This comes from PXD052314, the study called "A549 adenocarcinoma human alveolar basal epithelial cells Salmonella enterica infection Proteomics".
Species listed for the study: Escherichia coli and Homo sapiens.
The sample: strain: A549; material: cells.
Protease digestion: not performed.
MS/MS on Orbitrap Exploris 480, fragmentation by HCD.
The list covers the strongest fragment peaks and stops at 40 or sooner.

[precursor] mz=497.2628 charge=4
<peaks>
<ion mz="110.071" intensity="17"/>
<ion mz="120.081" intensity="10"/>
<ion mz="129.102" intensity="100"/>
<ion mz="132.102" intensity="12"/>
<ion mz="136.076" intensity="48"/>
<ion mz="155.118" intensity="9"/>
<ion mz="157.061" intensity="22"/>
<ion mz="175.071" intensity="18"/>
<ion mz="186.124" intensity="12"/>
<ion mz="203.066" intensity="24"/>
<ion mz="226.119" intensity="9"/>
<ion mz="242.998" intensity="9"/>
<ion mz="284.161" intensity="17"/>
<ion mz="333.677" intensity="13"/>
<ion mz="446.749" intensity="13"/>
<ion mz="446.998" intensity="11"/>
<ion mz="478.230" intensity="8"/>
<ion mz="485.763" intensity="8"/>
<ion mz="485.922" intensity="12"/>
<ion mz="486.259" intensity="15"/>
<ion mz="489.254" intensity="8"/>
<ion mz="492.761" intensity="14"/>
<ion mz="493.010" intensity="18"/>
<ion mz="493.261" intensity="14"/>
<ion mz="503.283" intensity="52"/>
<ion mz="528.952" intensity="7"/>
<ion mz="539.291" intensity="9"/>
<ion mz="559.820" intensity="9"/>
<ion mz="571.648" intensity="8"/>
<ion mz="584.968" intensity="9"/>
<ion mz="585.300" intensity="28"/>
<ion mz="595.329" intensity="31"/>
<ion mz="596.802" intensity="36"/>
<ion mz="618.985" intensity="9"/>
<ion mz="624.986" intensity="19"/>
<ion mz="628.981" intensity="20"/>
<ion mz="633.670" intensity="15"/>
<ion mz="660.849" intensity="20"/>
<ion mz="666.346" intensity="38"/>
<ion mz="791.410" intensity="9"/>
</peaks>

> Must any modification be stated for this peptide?
None to report.

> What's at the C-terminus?
Leucine or isoleucine (L/I)

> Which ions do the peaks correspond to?
y1	132.102
y5	503.283
y6	666.346
y6^2	333.677
y13^3	528.952
y14^3	571.648
y15^3	595.329
y15^4	446.749
y16^3	633.670
b2	203.066
b9^2	539.291
b10^2	596.802
b11^2	660.849
b16^3	618.985
a2	175.071
parent-H2O^4	492.761
parent-NH3^4	493.010
int(GK)	186.124
int(YGKE)	478.230
imm(Y)	136.076
y15^4 isotope	446.998
parent-NH3^4 isotope	493.261

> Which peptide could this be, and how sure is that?
SDAKKRDIYDKYGKEGL
Assignment confidence: very high